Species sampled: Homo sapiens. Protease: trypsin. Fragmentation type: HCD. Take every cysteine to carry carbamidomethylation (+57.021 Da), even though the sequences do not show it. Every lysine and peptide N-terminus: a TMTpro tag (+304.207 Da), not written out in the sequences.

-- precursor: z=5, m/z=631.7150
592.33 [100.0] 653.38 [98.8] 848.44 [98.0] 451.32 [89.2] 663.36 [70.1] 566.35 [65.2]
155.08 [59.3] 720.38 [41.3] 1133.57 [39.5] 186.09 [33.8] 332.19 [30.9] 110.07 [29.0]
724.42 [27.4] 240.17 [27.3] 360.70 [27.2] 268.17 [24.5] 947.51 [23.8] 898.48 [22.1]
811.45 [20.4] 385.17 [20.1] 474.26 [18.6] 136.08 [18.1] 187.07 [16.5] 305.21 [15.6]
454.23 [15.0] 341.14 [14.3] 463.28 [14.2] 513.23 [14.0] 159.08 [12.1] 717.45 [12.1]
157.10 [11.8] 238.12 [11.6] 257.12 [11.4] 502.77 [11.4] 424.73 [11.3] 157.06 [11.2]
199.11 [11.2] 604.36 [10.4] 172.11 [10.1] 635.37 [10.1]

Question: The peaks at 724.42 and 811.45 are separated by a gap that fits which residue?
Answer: A residue mass of 87.03, that of serine (S), matches the observed gap of 87.03.

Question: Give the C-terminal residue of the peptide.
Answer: K = lysine.

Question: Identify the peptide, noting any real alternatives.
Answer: {"GTEAGQVGEPGIPTGEAGPSCSSASDK": 0.99}

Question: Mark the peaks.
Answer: y1 = 451.32 | y2 = 566.35 | y3 = 653.38 | y4 = 724.42 | y5 = 811.45 | y6 = 898.48 | b2 = 463.28 | b3 = 592.33 | b4 = 663.36 | b5 = 720.38 | b6 = 848.44 | b7 = 947.51 | b9 = 1133.57 | y3-H2O = 635.37 | int(PG) = 155.08 | int(VG) = 157.10 | int(TG) = 159.08 | int(GQ) = 186.09 | int(GE) = 187.07 | int(PT) = 199.11 | int(AGQ) = 257.12 | int(PGI) = 268.17 | int(GEPG) = 341.14 | int(PTGE) = 385.17 | int(PTGEAG) = 513.23 | intact tag = 305.21

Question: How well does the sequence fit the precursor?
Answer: By calculation the m/z is 631.7149, which means an error of +0.2 ppm.

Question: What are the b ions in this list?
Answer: b2, b3, b4, b5, b6, b7 and b9.